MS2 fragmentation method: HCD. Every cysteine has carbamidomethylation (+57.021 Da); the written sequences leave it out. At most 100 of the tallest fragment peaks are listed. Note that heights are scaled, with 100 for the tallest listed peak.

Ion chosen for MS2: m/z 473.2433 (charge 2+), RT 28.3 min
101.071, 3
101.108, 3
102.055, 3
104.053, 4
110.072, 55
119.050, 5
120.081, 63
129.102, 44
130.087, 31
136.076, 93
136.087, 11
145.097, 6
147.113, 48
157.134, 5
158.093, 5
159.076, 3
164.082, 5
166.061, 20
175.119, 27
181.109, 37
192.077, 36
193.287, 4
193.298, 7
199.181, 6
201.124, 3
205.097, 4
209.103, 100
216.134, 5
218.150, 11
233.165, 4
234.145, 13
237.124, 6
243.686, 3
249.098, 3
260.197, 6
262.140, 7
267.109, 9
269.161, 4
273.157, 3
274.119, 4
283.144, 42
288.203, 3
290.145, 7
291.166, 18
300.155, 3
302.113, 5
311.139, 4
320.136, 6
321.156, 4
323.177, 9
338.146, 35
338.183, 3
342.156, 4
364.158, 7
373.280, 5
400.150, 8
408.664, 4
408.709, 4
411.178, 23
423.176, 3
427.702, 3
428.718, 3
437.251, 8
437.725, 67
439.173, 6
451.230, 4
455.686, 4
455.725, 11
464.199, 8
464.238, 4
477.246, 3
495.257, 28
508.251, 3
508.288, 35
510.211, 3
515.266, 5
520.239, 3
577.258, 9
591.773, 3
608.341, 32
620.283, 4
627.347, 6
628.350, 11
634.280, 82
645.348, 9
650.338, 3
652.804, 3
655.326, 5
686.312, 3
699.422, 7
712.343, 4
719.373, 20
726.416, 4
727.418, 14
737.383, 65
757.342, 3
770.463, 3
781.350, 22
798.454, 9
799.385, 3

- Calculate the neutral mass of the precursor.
  The value is 944.472 Da, the product of (m/z − 1.00728) and 2.

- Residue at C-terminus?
  K, that is, lysine.

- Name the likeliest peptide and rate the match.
  AHEIGFGSK (0.99)

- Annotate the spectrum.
  b2: 209.103
y8(2+): 437.725
y7: 737.383
immonium F: 120.081
immonium H: 110.072
y1: 147.113
y1-H2O: 129.102
a2: 181.109
b3: 338.146
y6: 608.341
y1-NH3: 130.087
y5: 495.257
y7-H2O: 719.373
y3: 291.166
y2: 234.145
int HE: 267.109
b3-H2O: 320.136
y2-H2O: 216.134
b6: 655.326
precursor-H2O(2+): 464.238
b7: 712.343
b4: 451.230
int GF: 205.097
b5: 508.251
y5-H2O: 477.246
immonium K: 101.108
y8-H2O(2+): 428.718
y3-H2O: 273.157
int HE-H2O: 249.098
int EIG: 300.155
immonium E: 102.055

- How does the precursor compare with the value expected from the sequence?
  The calculated m/z is 473.2431, so the error is +0.5 ppm.

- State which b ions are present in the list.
  b2, b3, b4, b5, b6 and b7.